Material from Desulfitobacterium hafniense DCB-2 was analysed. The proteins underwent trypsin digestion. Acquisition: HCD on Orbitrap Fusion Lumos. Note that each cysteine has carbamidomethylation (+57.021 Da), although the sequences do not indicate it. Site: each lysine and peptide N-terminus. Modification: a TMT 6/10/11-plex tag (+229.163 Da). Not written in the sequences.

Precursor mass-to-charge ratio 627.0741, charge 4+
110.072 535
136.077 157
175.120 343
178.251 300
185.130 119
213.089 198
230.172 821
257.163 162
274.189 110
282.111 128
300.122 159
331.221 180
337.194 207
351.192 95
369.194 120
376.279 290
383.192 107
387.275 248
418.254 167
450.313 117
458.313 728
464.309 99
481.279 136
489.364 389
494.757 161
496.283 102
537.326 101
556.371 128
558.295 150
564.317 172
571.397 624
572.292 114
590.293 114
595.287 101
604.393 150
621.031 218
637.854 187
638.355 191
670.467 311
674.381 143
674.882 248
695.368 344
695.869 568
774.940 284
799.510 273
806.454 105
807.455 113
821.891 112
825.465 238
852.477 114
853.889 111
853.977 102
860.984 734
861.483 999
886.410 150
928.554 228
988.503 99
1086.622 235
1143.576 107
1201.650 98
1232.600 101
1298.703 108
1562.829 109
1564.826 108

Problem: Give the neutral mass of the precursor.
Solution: That works out to 2504.267 Da: (m/z − 1.00728) × 4.

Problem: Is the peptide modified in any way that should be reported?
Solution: Yes, the peptide carries oxidation on M4.

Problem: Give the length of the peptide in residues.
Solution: Residues: 21.

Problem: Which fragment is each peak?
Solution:
y(1) +R 175.120
y(2) +V 274.189
y(3) +L 387.275
y(4) +A 458.313
y(5) +I 571.397
y(6) +V 670.467
y(7) +E 799.510
y(8) +E 928.554
y(10) +SA 1086.622
y(11) +D 1201.650
y(12) +P 1298.703
b(3) +HGG 481.279
b(5)^2 +M(ox)H 383.192
b(14)^2 853.889
y(2)-NH3 257.163
b(4)-CH4SO 564.317
b(9)-CH4SO 1143.576
b(9)-H2O^2 595.287
internal PDS-H2O 282.111
internal PDS 300.122
imm(H) 110.072
whole tag 230.172

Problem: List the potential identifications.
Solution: HGGM(ox)HFGTHPDSAEEVIALVR, secure